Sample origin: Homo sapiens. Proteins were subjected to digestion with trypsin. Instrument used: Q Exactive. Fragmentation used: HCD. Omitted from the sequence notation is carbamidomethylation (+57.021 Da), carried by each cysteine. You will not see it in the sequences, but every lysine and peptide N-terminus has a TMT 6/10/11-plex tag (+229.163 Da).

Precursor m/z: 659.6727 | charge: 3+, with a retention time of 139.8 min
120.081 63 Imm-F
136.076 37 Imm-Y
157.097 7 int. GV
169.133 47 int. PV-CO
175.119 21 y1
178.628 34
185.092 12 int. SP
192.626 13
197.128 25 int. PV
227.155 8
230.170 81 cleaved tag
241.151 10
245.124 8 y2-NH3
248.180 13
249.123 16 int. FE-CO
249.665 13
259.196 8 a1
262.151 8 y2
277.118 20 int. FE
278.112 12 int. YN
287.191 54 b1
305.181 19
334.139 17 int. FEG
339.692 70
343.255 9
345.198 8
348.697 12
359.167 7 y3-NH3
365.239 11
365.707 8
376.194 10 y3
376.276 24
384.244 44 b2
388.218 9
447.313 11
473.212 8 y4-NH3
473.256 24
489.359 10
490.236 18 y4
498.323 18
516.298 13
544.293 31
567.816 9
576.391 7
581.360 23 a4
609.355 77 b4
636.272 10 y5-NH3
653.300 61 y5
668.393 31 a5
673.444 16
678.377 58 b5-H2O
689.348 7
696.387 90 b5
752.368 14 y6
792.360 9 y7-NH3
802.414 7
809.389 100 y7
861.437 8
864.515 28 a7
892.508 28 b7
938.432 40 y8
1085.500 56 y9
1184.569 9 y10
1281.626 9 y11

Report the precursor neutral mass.
It comes to 1975.996 Da, via (m/z − 1.00728) × 3.

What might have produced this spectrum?
GPPQSPVFEGVYNNSR 0.99

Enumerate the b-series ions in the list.
b1, b2, b4, b5 and b7.